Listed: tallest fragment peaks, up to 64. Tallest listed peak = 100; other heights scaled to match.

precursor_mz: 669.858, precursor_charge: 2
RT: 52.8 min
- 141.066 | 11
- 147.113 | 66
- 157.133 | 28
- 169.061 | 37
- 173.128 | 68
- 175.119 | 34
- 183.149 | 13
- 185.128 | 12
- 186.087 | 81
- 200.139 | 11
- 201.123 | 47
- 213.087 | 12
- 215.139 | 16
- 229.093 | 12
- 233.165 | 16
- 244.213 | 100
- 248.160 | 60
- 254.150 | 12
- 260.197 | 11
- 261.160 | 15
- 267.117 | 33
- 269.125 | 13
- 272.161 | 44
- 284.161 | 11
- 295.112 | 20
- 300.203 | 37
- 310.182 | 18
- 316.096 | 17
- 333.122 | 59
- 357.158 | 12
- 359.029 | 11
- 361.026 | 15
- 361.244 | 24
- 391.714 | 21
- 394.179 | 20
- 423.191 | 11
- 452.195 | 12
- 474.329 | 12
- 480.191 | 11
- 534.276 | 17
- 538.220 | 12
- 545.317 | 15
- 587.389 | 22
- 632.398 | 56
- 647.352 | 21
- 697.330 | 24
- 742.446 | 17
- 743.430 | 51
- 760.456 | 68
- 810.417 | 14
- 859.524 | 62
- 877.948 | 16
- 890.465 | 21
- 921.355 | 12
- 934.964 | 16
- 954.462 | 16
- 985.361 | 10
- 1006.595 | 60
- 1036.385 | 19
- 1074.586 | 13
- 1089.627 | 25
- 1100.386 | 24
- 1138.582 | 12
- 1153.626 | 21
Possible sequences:
1. GQM[Oxidation]FVQGTLITK [0.99]
Mods: oxidation on M3 | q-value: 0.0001
Peaks accounted for: 147.113 is y(1), 248.160 is y(2), 361.244 is y(3), 474.329 is y(4), 632.398 is y(6), 760.456 is y(7), 859.524 is y(8), 1006.595 is y(9), 1153.626 is y(10), 186.087 is b(2), 333.122 is b(3), 480.191 is b(4), 742.446 is y(7)-H2O, 743.430 is y(7)-NH3, 1089.627 is y(10)-CH4SO, 169.061 is b(2)-NH3, 269.125 is b(3)-CH4SO, 316.096 is b(3)-NH3, 452.195 is a(4), 215.139 is internal-TL, 254.150 is internal-GTL-H2O, 267.117 is internal-M[Oxidation]F-CO, 272.161 is internal-GTL, 295.112 is internal-M[Oxidation]F, 394.179 is internal-M[Oxidation]FV

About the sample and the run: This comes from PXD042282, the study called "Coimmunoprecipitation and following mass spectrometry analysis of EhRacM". The sample comes from Entamoeba histolytica HM-1:IMSS. The study asks which proteins bind the Rho small GTPase EhRacM, a negative regulator of macropinocytosis in Entamoeba histolytica. HA-tagged EhRacM and an empty HA vector (mock) were expressed in trophozoites, crosslinked, and immunoprecipitated with anti-HA. Three independent co-IP pairs were analysed by shotgun proteomics. The sample: strain: HM-1:IMSS; material: trophozoites; genotype: empty vector (pEhEx-HA mock); treatment: DSP crosslinking; medium: BIS medium; extract: anti-HA co-immunoprecipitation eluate. Enzymatic digestion was performed using trypsin. The peptides were measured on Orbitrap Fusion Lumos.